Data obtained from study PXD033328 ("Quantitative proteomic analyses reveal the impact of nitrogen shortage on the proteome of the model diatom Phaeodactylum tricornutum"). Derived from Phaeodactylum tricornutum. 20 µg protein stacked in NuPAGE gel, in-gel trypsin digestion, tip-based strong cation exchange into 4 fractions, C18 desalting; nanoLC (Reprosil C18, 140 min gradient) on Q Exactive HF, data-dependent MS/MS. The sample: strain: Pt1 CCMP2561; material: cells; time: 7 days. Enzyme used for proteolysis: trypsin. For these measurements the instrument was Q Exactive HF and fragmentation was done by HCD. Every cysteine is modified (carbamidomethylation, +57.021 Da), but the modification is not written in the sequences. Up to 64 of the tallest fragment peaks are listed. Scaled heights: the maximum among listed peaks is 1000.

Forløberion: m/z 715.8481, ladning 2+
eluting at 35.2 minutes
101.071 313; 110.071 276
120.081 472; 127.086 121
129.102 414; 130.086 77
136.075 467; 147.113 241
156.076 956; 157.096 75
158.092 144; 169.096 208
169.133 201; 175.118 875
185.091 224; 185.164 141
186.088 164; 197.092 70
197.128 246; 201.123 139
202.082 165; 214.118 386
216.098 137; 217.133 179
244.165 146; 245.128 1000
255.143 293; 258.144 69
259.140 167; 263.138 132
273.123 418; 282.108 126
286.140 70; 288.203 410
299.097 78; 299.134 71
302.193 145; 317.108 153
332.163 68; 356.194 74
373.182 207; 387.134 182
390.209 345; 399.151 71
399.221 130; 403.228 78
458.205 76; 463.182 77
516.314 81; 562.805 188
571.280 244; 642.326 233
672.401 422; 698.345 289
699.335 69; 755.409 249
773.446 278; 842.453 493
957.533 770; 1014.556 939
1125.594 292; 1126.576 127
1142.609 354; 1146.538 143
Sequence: VNSDLM[Oxidation]LASQTVH (confidence 99%)
Mods: oxidation on M6
Elemental formula: C59H99N17O22S
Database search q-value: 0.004
Taxon: Phaeodactylum tricornutum
Precursor neutral mass: 1429.682 Da
Order not shown by the fragments: V1-N2, S3-M6, S9-Q10
Annotated peaks:
y1	156.076
b2	214.118
immonium Q	101.071
y2	255.143
immonium H	110.071
y7	755.409
y5	571.280
y6	642.326
y3	356.194
b4-NH3	399.151
b2-NH3	197.092